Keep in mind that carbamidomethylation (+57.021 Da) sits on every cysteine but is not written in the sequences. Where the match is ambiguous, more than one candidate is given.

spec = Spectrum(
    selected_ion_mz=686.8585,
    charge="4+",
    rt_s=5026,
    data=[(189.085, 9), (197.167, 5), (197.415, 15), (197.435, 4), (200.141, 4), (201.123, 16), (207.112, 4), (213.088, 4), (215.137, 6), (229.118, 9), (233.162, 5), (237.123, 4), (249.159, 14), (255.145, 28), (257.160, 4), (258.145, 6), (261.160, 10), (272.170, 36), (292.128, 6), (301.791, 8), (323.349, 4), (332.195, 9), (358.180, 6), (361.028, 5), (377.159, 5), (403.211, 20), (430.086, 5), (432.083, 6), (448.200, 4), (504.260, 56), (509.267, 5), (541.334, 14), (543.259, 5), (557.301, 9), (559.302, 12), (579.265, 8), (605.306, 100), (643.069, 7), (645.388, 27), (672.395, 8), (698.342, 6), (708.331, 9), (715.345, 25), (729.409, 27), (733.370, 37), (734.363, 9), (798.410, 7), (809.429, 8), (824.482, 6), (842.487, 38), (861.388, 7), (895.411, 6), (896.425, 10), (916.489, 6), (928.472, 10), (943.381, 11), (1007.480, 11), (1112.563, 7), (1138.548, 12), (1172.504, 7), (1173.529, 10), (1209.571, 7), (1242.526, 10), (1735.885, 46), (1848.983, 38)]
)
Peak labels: y5 at 605.31; y4 at 504.26; b15 at 1735.89; b16 at 1848.98; b8 at 842.49; y6 at 733.37; y2 at 272.17; y2-NH3 at 255.15; b7 at 729.41; y6-H2O at 715.35; y3 at 403.21; int. SI at 201.12; b5 at 559.30; y9 at 1138.55; y7 at 896.43; b2 at 189.09; b6 at 672.40; b19-NH3²⁺ at 1112.56; y10 at 1209.57; int. YQ at 292.13; b8-H2O at 824.48; b16-NH3²⁺ at 916.49; y6-H2O²⁺ at 358.18; int. KE at 258.15
First choice: TSIKELGIWLEQHAELYQTTMPR (prob. 99%)
Monoisotopic mass: 2743.4003 Da | Precursor error: +1.7 ppm | Explained intensity: 64% | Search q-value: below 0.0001 | Protein match: Polyketide synthase protein (SMACR_07685, A0A8S8ZY07) | Residues: 492-514 | Species: Sordaria macrospora | Precursor neutral mass: 2743.405 Da | Residues the ladder does not order: T1-S2, I3-E5, W9-H13, P22-R23

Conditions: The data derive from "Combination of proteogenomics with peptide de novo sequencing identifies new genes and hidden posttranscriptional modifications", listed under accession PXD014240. The sample under study is from Sordaria macrospora. Sample details: strain: R19027 (wild type); genotype: wild type; genome: PRJNA391581; material: mycelium; time: 7 days; medium: BMM liquid medium; method: trypsin digestion, pH 8. Proteolysis: trypsin.